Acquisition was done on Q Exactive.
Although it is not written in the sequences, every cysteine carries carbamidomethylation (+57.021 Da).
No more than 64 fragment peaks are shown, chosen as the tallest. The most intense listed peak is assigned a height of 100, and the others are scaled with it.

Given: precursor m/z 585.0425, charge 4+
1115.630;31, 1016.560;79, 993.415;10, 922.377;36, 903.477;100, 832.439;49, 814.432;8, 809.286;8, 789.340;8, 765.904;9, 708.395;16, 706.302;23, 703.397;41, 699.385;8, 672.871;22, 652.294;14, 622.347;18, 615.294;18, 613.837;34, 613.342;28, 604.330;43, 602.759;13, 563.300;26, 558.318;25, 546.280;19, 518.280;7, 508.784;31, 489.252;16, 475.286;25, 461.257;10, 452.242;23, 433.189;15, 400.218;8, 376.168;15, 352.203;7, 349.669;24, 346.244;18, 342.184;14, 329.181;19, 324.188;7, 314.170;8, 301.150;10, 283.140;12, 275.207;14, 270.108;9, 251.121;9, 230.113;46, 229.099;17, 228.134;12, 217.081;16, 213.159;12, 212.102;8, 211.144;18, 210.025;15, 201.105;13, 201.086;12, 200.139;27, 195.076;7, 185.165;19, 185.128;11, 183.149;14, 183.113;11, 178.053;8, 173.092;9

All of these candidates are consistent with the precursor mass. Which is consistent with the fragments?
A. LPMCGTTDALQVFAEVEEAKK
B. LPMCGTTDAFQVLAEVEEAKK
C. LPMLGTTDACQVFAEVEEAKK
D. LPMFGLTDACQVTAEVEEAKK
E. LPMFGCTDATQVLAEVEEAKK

Option E: LPMFGCTDATQVLAEVEEAKK. Matched b and y ions by option: 11 for A, 16 for B, 12 for C, 13 for D and 23 for E.

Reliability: 99%
Labelled peaks:
| m/z | ion |
|---|---|
| 173.092 | int(AT) |
| 183.149 | a2 |
| 185.128 | int(LA) |
| 185.165 | int(VL-CO) |
| 200.139 | int(AK) |
| 201.086 | int(AE) |
| 201.105 | int(PM-CO) |
| 211.144 | b2 |
| 212.102 | int(TQ-H2O) |
| 213.159 | int(VL) |
| 217.081 | int(TD) |
| 228.134 | int(QV) |
| 229.099 | int(PM) |
| 230.113 | int(TQ) |
| 275.207 | y2 |
| 283.140 | int(ATQ-H2O) |
| 301.150 | int(ATQ) |
| 314.170 | int(LAE) |
| 329.181 | int(TQV) |
| 342.184 | b3 |
| 346.244 | y3 |
| 352.203 | y6²⁺ |
| 376.168 | int(PMF) |
| 400.218 | int(ATQV) |
| 433.189 | int(PMFG) |
| 452.242 | y8²⁺ |
| 461.257 | a4 |
| 475.286 | y4 |
| 489.252 | b4 |
| 508.784 | y9²⁺ |
| 558.318 | y10²⁺ |
| 604.330 | y5 |
| 613.342 | y11-H2O²⁺ |
| 613.837 | y11-NH3²⁺ |
| 622.347 | y11²⁺ |
| 672.871 | y12²⁺ |
| 699.385 | y13-H2O²⁺ |
| 703.397 | y6 |
| 706.302 | b6 |
| 708.395 | y13²⁺ |
| 765.904 | y14²⁺ |
| 789.340 | b7-H2O |
| 814.432 | y7-H2O |
| 832.439 | y7 |
| 903.477 | y8 |
| 922.377 | b8 |
| 993.415 | b9 |
| 1016.560 | y9 |
| 1115.630 | y10 |